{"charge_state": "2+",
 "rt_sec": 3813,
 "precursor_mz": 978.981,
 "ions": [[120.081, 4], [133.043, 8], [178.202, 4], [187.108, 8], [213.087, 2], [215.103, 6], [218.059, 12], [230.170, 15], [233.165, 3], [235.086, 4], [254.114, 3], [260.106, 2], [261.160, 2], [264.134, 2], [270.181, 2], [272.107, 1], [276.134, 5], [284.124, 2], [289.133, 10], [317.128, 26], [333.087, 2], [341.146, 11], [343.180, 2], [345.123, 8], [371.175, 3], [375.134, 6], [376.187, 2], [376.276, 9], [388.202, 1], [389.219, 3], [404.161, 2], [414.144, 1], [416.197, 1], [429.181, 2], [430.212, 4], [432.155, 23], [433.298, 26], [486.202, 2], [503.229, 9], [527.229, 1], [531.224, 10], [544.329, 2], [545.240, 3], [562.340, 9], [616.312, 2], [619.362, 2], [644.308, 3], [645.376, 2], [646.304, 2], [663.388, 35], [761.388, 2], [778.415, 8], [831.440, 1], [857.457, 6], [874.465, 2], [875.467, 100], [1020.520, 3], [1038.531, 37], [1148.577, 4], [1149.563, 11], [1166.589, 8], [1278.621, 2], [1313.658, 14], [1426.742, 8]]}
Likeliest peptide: DVC(cam)GVLFQYPDTEGK(tmt)
How sure: almost certain
Close rivals: nothing close
Share of listed intensity explained: 86%
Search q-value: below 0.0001
Source protein: Glycine dehydrogenase (decarboxylating), mitochondrial (Gldc, Q91W43)
Protein's organism: Mus musculus
Order taken from the database: D1-V2
Peaks accounted for: 376.276 [y1]; 433.298 [y2]; 562.340 [y3]; 663.388 [y4]; 778.415 [y5]; 875.467 [y6]; 1038.531 [y7]; 1166.589 [y8]; 1313.658 [y9]; 1426.742 [y10]; 215.103 [b2]; 375.134 [b3]; 432.155 [b4]; 531.224 [b5]; 644.308 [b6]; 544.329 [y3-H2O]; 645.376 [y4-H2O]; 761.388 [y5-NH3]; 857.457 [y6-H2O]; 1020.520 [y7-H2O]; 1148.577 [y8-H2O]; 1149.563 [y8-NH3]; 414.144 [b4-H2O]; 187.108 [a2]; 404.161 [a4]; 503.229 [a5]; 616.312 [a6]; 213.087 [internal PD]; 218.059 [internal C(cam)G]; 233.165 [internal LF-CO]; 260.106 [internal VC(cam)]; 261.160 [internal LF]; 270.181 [internal GVL]; 276.134 [internal FQ]; 317.128 [internal VC(cam)G]; 389.219 [internal LFQ]; 416.197 [internal VC(cam)GV]; 430.212 [internal C(cam)GVL]; 120.081 [imm(F)]; 133.043 [imm(C(cam))]; 230.170 [tag ion]

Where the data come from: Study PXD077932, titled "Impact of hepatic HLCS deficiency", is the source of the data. The sample was obtained from Mus musculus. Recorded for this sample: run type: fraction series; material: liver; genotype: Hlcs floxed; time: 24 h fasted; tmt mix: eGFP-injected control and iCre-injected Hlcs liver knockout; fraction: 17. Proteolysis: trypsin. Fragmentation: HCD; instrument: Orbitrap Fusion Lumos.